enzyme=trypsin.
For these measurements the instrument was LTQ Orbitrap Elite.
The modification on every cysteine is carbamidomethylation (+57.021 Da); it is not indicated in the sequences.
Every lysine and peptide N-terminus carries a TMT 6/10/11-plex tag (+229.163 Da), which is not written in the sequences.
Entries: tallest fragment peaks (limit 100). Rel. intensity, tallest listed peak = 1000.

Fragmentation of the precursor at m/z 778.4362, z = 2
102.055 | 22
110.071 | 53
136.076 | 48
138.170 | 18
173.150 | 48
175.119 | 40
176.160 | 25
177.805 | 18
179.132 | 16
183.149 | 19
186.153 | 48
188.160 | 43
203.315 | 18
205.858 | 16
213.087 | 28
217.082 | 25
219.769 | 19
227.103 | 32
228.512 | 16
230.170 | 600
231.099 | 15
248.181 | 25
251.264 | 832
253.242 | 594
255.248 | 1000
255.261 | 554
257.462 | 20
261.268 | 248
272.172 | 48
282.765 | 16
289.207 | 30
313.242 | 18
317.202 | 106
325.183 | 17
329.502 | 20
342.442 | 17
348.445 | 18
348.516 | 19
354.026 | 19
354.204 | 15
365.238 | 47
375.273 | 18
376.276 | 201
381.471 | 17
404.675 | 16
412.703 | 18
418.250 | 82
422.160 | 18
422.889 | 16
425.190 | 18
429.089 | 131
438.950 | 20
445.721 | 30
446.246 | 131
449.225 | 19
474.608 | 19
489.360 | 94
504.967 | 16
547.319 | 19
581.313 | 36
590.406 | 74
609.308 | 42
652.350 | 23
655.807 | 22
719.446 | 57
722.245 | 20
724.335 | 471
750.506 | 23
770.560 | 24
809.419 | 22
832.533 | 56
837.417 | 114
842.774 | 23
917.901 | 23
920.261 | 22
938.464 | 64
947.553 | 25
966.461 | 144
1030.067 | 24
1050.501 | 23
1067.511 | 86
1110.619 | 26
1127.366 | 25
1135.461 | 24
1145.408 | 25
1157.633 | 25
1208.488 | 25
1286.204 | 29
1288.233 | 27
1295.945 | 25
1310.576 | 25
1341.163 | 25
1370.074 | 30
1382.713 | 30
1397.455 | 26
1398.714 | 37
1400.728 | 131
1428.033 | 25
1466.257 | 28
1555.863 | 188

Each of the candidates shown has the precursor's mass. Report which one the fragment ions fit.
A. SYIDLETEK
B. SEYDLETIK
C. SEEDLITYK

Answer: B

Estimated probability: 0.99
Peak labels: imm E = 102.055, imm Y = 136.076, intact tag = 230.170, a1 = 289.207, b1 = 317.202, y1 = 376.276, a2 = 418.250, b2 = 446.246, y2 = 489.360, a3 = 581.313, y3 = 590.406, b3 = 609.308, y4 = 719.446, b4 = 724.335, a5 = 809.419, y5 = 832.533, b5 = 837.417, a6 = 938.464, y6 = 947.553, b6 = 966.461, b7 = 1067.511, y7 = 1110.619, prec = 1555.863